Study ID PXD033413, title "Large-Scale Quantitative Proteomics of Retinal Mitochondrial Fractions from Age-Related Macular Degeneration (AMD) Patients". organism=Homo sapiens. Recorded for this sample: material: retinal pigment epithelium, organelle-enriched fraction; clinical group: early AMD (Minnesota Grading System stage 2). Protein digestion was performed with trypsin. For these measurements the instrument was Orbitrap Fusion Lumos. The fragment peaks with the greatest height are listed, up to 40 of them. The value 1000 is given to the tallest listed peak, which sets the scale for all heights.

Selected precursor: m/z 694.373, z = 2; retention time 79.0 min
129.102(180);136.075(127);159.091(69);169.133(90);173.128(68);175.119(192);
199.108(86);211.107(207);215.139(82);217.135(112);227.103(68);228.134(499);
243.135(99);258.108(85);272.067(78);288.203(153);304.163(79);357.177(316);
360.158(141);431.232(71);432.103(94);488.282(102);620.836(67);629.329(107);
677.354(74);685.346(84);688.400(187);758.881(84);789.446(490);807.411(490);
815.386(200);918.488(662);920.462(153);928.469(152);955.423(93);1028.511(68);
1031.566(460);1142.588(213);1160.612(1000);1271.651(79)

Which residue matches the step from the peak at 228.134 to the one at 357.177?
The spacing of 129.043 matches glutamate (E), whose residue mass is 129.043.

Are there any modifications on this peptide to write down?
Nope.

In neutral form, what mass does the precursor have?
1386.731 Da, from (m/z − 1.00728) × 2.

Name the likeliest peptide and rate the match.
VQELETSLAELR
Estimated confidence: 99%

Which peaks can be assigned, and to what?
175.119 → y1
211.107 → b2-NH3
215.139 → internal-EL-CO
228.134 → b2
243.135 → internal-EL
258.108 → internal-QE
288.203 → y2
357.177 → b3
488.282 → y4
688.400 → y6
789.446 → y7
918.488 → y8
1031.566 → y9
1160.612 → y10
1271.651 → y11-NH3

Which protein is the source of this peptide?
Golgin subfamily A member 2 (GOLGA2, Q08379), residues 432 to 443.